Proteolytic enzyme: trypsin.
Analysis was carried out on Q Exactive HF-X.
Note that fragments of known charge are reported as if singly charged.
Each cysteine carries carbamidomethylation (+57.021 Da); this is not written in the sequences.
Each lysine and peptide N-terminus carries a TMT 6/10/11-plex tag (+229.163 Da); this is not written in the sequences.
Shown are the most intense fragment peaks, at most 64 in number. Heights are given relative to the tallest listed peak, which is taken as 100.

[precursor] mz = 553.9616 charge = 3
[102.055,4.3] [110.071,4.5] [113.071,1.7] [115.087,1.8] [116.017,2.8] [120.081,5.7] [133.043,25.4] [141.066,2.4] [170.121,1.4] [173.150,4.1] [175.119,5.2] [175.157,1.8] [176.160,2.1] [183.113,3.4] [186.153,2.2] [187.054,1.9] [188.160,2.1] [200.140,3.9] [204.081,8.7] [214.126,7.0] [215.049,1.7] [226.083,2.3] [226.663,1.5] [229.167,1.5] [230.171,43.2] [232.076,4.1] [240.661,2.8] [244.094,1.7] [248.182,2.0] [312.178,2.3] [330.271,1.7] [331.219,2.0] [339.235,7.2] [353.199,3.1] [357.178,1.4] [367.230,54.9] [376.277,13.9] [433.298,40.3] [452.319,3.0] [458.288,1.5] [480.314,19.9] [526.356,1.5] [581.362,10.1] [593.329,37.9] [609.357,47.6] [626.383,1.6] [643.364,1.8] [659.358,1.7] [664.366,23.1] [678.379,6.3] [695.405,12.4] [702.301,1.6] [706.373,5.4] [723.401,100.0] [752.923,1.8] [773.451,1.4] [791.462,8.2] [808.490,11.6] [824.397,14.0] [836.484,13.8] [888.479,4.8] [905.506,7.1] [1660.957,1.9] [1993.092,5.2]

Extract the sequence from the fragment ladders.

Precursor (3+) at m/z 553.9616: neutral mass 1658.863 Da.

Stepping through the y ions from the C-terminus, beginning from water plus a proton (19.018):
y1 376.277: +357.259 = K(+229.16)
y2 433.298: +57.021 = G
y3 593.329: +160.031 = C(+57.02)
y4 664.366: +71.037 = A
y5 824.397: +160.031 = C(+57.02)
From the last y ion to the intact peptide (MH+): 835.47 = a gap (residues unknown)

b ladder from the N-terminus, baseline proton = 1.007:
b1 367.230: +366.223 = H with the terminal +229.16
b2 480.314: +113.084 = L/I
b3 609.357: +129.043 = E
b4 723.401: +114.044 = N
b5 836.484: +113.083 = L/I

So the match is HIENICACGK, and its mass works out to 1658.864 Da. The steps do not tell L from I, so the letters chosen there are not shown by the ladders.

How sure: confident
Explained peaks:
102.06: imm. E
110.07: imm. H
133.04: imm. C(cam)
204.08: internal CA-CO
226.08: internal EN-H2O
230.17: tag ion
232.08: internal CA
240.66: b2++
244.09: internal EN
339.24: a1
353.20: b4-H2O++
357.18: internal IEN
367.23: b1
376.28: y1
433.30: y2
452.32: a2
480.31: b2
581.36: a3
593.33: y3
609.36: b3
664.37: y4
695.41: a4
706.37: b4-NH3
723.40: b4
808.49: a5
824.40: y5
836.48: b5